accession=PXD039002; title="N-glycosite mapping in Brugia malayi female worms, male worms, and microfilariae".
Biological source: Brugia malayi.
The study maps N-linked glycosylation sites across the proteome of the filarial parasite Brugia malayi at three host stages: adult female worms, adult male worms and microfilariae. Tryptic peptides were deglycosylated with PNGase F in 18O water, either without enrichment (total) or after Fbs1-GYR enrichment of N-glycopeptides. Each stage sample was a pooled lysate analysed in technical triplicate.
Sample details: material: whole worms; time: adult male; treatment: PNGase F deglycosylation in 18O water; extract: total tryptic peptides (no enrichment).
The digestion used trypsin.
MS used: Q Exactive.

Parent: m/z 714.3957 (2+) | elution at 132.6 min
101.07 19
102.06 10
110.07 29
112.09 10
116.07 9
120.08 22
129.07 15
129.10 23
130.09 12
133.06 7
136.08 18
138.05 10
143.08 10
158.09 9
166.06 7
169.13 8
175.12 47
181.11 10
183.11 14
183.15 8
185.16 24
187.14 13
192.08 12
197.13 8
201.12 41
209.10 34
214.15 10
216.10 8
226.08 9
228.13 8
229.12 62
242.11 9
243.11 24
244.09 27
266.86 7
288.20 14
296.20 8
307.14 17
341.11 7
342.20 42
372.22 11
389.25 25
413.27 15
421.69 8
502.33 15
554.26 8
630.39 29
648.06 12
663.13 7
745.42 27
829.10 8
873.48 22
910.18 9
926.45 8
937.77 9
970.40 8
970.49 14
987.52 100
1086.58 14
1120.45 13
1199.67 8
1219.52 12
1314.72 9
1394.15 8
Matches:
- LDLVNQDQITLR, 99%
Elemental formula: C61H106N18O21; Precursor error: -0.8 ppm; Intensity explained: 53%; Bonds covered: 10 of 11; Protein's organism: Brugia malayi
Fragment ions: 101.07 is imm(Q); 112.09 is imm(R-NH3); 158.09 is y1-NH3; 175.12 is y1; 201.12 is a2; 216.10 is internal QD-CO; 229.12 is b2; 243.11 is internal NQ; 244.09 is internal QD; 288.20 is y2; 342.20 is b3; 372.22 is y3-NH3; 389.25 is y3; 502.33 is y4; 630.39 is y5; 745.42 is y6; 873.48 is y7; 926.45 is b8; 970.49 is y8-NH3; 987.52 is y8; 1086.58 is y9; 1199.67 is y10